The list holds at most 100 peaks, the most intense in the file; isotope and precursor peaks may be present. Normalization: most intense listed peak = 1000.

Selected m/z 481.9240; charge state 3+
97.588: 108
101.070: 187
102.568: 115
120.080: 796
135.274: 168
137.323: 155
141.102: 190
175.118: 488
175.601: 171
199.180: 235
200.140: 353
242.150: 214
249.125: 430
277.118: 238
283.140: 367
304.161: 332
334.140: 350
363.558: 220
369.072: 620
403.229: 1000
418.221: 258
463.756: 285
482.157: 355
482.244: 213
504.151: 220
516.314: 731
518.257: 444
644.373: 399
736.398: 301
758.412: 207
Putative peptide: FEGALPANQLVER (prob. 99%)
Mods: none
Mass error: -1.1 ppm
Matched intensity: 64%
Bond coverage: 9 of 12
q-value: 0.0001
Peak identities: 403.229 y3, 120.080 imm. F, 516.314 y4, 175.118 y1, 518.257 b5, 249.125 a2, 644.373 y5, 283.140 PAN internal, 334.140 b3, 304.161 y2, 463.756 y8(2+), 277.118 b2, 242.150 QL internal, 758.412 y6, 101.070 imm. Q

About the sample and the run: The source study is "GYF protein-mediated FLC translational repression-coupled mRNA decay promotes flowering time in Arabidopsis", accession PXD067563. Sample species: Arabidopsis thaliana. Peptides were produced with trypsin as the protease. Fragmentation: HCD; instrument: Orbitrap Eclipse.